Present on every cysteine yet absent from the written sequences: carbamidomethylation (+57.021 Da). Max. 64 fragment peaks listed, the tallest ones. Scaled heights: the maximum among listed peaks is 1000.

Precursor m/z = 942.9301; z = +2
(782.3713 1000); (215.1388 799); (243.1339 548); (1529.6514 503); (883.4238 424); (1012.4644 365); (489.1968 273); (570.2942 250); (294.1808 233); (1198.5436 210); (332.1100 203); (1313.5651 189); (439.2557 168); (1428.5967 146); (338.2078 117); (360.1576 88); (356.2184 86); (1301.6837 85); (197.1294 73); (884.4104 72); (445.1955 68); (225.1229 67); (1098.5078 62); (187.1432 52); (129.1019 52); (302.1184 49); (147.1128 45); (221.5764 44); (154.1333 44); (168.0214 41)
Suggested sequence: ELLTDDWETPDFEFK, secure, 99%
PTMs: none
Chemical formula: C87H121N17O30
Monoisotopic mass: 1883.8465 Da
Share of listed intensity explained: 92%
From protein: Integrator complex subunit 8 (LOC113492648, A0A7E5VCM8)
Protein positions: 538-552
Taxon: Trichoplusia ni
Stretches of unproven order: E1-L2, P10-D11, F12-E13
Ion assignments:
ion	m/z
y_1-H2O	129.1019
y_1	147.1128
a_2	215.1388
b_2-H2O	225.1229
b_2	243.1339
y_2	294.1808
internal-TDD	332.1100
b_3-H2O	338.2078
b_3	356.2184
internal-PDF	360.1576
b_4-H2O	439.2557
internal-LTDD	445.1955
internal-PDFE	489.1968
y_4	570.2942
y_6	782.3713
y_7	883.4238
y_8	1012.4644
y_9	1198.5436
y_10	1313.5651
y_11	1428.5967
y_12	1529.6514

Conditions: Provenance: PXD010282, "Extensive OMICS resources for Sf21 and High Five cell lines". The study covers Spodoptera frugiperda and Trichoplusia ni. Sample conditions: strain: High Five; material: cells; extract: tryptic peptides, high pH reversed-phase prefractionated; method: MaxQuant Andromeda peak list, HCD FTMS. The proteins underwent trypsin digestion. Charge deconvolution was applied to those fragments whose charge was readable.